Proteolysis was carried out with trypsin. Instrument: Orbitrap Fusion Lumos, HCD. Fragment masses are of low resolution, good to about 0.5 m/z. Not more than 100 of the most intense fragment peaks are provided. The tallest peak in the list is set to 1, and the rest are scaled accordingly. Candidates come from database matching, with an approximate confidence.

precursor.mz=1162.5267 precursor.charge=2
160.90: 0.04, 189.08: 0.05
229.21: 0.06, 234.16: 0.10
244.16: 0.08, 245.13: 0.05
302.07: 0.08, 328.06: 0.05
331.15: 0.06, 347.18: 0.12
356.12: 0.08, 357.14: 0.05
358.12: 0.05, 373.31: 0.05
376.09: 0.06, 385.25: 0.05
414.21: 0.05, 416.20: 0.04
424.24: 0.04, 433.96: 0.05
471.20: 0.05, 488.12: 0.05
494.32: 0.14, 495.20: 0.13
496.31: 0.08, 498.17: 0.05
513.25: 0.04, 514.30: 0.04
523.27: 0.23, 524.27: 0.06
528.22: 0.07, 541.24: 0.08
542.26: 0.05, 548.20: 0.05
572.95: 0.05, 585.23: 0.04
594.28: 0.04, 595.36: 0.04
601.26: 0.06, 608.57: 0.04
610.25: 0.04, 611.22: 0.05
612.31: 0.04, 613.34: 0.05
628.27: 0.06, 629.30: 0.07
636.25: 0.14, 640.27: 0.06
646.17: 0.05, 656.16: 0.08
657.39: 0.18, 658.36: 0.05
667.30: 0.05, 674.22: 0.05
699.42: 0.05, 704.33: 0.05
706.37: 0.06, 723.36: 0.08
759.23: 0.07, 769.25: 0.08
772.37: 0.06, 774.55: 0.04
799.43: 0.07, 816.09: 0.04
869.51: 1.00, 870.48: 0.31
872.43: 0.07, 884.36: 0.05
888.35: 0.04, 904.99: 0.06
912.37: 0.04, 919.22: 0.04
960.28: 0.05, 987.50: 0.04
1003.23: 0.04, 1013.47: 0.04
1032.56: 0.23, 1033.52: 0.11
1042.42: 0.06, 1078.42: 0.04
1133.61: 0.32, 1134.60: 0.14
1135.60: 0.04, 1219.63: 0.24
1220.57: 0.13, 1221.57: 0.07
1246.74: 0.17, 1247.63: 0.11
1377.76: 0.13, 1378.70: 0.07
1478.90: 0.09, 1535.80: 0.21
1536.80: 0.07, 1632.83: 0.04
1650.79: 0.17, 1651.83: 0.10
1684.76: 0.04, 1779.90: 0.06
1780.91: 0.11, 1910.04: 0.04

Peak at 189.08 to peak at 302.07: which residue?
A difference of 112.99 is observed; it matches leucine or isoleucine (L/I), residue mass 113.08.

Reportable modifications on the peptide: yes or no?
No reportable modification.

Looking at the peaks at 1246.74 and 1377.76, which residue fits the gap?
The gap is 131.02, which matches methionine (M), residue mass 131.04.

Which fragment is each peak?
189.08 is b(2), 234.16 is y(2), 302.07 is b(3), 347.18 is y(3), 494.32 is y(4), 528.22 is b(5)-NH3, 657.39 is y(5), 658.36 is y(5) 13C, 674.22 is b(6), 869.51 is y(7), 870.48 is y(7) 13C, 1032.56 is y(8), 1033.52 is y(8) 13C, 1078.42 is b(10), 1133.61 is y(9), 1134.60 is y(9) 13C, 1246.74 is y(10), 1247.63 is y(10) 13C, 1377.76 is y(11), 1378.70 is y(11) 13C, 1478.90 is y(12), 1535.80 is y(13), 1536.80 is y(13) 13C, 1632.83 is y(14)-H2O, 1650.79 is y(14), 1651.83 is y(14) 13C, 1779.90 is y(15)

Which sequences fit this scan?
GMIDQEDGTMITYPDYFISK (99%)

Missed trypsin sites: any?
Count: 0.

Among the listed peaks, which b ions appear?
b2, b3, b6 and b10.